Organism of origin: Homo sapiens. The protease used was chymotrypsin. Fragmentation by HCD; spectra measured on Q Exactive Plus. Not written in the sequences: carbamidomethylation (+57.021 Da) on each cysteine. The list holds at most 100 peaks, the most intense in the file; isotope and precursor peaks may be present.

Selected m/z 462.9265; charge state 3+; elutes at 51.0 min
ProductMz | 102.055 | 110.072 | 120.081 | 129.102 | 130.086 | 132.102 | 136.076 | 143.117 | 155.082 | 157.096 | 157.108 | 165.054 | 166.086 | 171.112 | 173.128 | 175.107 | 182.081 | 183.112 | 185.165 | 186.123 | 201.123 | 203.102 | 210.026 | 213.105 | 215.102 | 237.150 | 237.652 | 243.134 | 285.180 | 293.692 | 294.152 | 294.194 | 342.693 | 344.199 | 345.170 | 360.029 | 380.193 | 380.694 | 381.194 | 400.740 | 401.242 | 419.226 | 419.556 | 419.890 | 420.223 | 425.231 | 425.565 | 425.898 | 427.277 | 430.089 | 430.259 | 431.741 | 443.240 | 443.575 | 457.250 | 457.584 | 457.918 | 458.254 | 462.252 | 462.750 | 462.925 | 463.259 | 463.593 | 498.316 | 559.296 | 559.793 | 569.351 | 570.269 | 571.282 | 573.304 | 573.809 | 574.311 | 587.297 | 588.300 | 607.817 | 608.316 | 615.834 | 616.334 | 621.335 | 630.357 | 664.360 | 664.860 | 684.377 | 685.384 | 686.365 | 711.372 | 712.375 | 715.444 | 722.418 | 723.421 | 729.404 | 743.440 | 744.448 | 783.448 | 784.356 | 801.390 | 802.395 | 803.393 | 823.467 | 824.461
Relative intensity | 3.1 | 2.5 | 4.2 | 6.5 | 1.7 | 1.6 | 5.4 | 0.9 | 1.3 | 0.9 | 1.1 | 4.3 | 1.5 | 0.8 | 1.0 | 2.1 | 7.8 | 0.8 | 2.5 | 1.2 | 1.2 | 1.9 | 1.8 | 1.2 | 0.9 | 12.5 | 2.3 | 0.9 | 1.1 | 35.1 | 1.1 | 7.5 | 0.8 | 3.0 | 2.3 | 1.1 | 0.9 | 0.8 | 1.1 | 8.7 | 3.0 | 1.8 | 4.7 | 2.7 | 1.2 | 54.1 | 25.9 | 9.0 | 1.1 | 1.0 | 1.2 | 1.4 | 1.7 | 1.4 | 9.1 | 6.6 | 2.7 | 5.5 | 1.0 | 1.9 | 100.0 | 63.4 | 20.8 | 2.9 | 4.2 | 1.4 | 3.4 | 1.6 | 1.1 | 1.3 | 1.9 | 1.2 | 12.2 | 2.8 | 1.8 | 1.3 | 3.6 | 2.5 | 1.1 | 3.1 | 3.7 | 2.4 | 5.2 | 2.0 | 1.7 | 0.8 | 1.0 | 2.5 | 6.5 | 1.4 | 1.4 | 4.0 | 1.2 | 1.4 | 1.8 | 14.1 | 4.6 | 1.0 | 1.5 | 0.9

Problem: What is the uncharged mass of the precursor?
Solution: 1385.758 Da, from (m/z − 1.00728) × 3.

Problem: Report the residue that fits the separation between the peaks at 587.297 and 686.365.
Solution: The distance between the peaks is 99.068, which fits the residue mass of valine (V), 99.068.

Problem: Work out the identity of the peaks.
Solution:
  132.102 y1 +L
  293.692 y5++
  400.740 y7++ +VD
  615.834 y11++
  345.170 b3 +RGM
  587.297 b5 +IE
  294.152 b5++
  686.365 b6 +V
  801.390 b7 +D
  427.277 y3-NH3
  498.316 y4-NH3
  569.351 y5-NH3
  285.180 y5-NH3++
  684.377 y6-NH3
  342.693 y6-NH3++
  783.448 y7-NH3
  570.269 b5-NH3
  457.250 precursor-NH3+++
  462.925 precursor+++
  102.055 imm E
  294.194 y5++ isotope
  401.242 y7++ isotope
  457.584 precursor-NH3+++ isotope
  457.918 precursor-NH3+++ 2nd isotope
  463.259 precursor+++ isotope
  463.593 precursor+++ 2nd isotope
  588.300 b5 isotope
  616.334 y11++ isotope
  685.384 y6-NH3 isotope
  802.395 b7 isotope
  803.393 b7 2nd isotope

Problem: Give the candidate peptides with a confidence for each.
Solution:
  RGMIEVDAARRL (prob. 99%)

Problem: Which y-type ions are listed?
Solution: y1, y5, y7 and y11.

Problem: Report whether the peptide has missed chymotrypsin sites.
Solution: Missed cleavages: none.